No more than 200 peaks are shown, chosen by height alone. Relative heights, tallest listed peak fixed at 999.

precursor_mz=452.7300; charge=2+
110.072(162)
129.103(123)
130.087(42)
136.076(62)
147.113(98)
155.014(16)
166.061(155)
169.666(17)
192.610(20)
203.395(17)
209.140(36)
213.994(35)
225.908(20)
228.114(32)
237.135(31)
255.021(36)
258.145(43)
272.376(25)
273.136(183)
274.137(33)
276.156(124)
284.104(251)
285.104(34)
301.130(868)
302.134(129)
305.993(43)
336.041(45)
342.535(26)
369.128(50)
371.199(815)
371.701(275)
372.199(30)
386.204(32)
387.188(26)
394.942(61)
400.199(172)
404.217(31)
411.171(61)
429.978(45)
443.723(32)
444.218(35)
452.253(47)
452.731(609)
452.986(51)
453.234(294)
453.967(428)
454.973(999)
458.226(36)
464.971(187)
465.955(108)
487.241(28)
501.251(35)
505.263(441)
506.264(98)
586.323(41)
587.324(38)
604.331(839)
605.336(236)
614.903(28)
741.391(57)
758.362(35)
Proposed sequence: YHVTQEK (99%)
Modified residues: none
Formula: C40H61N11O13
Monoisotopic mass: 903.4450 Da
Matched intensity: 67%
Bonds covered: 6 of 6
From protein: Methionine-R-sulfoxide reductase B3 (MSRB3, Q8IXL7)
Location: 59-65
Neutral mass: 903.445 Da
Residues the ladder does not order: none
Identified fragments: 147.11 -> y1; 276.16 -> y2; 404.22 -> y3; 505.26 -> y4; 604.33 -> y5; 741.39 -> y6; 371.20 -> y6 2+; 301.13 -> b2; 400.20 -> b3; 501.25 -> b4; 129.10 -> y1-H2O; 130.09 -> y1-NH3; 258.15 -> y2-H2O; 386.20 -> y3-H2O; 387.19 -> y3-NH3; 586.32 -> y5-H2O; 273.14 -> a2; 443.72 -> prec-H2O 2+; 444.22 -> prec-NH3 2+; 452.73 -> prec 2+; 209.14 -> int. HV-CO; 237.14 -> int. HV; 458.23 -> int. VTQE; 110.07 -> Imm-H; 136.08 -> Imm-Y; 274.14 -> a2 13C; 302.13 -> b2 13C; 371.70 -> y6 2+ 13C; 372.20 -> y6 2+ 13C2; 453.23 -> prec 2+ 13C; 506.26 -> y4 13C; 605.34 -> y5 13C

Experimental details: Sample origin: Homo sapiens. The data were collected using HCD fragmentation.